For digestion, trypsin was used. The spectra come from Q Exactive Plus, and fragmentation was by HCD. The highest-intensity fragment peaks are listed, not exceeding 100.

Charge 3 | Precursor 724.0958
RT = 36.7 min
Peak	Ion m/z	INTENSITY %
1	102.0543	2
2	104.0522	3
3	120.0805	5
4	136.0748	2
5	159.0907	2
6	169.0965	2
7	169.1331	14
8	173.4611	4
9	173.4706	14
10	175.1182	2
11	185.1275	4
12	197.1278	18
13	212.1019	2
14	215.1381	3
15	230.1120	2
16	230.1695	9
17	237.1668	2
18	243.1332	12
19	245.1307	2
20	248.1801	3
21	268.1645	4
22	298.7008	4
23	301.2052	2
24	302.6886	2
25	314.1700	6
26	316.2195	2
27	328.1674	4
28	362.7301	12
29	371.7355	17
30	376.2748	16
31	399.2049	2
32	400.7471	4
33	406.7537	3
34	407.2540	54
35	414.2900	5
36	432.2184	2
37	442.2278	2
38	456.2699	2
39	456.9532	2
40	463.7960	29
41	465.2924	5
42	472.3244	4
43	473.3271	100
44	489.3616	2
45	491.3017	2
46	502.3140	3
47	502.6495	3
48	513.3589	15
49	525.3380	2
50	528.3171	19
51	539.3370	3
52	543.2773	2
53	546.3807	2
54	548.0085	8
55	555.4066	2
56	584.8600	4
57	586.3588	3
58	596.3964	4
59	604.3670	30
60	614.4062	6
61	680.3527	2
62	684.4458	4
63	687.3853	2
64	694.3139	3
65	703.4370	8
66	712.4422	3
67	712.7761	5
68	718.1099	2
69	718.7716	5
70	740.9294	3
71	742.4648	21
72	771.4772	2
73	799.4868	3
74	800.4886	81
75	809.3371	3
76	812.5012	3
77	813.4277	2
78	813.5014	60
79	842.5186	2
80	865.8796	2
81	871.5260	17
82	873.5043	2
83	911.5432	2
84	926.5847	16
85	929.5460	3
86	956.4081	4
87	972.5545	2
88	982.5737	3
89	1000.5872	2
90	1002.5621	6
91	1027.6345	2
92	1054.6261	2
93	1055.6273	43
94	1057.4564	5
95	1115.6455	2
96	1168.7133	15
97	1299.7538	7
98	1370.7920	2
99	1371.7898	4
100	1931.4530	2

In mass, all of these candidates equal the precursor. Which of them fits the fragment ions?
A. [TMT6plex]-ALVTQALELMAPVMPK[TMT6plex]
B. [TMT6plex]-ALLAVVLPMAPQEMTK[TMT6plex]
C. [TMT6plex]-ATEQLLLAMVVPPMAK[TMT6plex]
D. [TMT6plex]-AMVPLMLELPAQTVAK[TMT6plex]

Which one? A, [TMT6plex]-ALVTQALELMAPVMPK[TMT6plex].

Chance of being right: 99%
Annotated peaks: y1 376.2748; y2 473.3271; y2(2+) 237.1668; y3 604.3670; y3(2+) 302.6886; y4 703.4370; y5 800.4886; y5(2+) 400.7471; y6 871.5260; y7 1002.5621; y8 1115.6455; b1 301.2052; b2 414.2900; b3 513.3589; b4 614.4062; b5 742.4648; b6 813.5014; b7 926.5847; b8 1055.6273; b9 1168.7133; b10 1299.7538; b11 1370.7920; y3-H2O 586.3588; b4-H2O 596.3964; a8 1027.6345; int AP 169.0965; int PV-CO 169.1331; int AL 185.1275; int PV 197.1278; int TQ-H2O 212.1019; int LE-CO 215.1381; int TQ 230.1120; int LE 243.1332; int LM 245.1307; int APV 268.1645; int ALE 314.1700; int PVM 328.1674; int MAPV 399.2049; int QALE 442.2278; imm E 102.0543; imm M 104.0522; cleaved tag 230.1695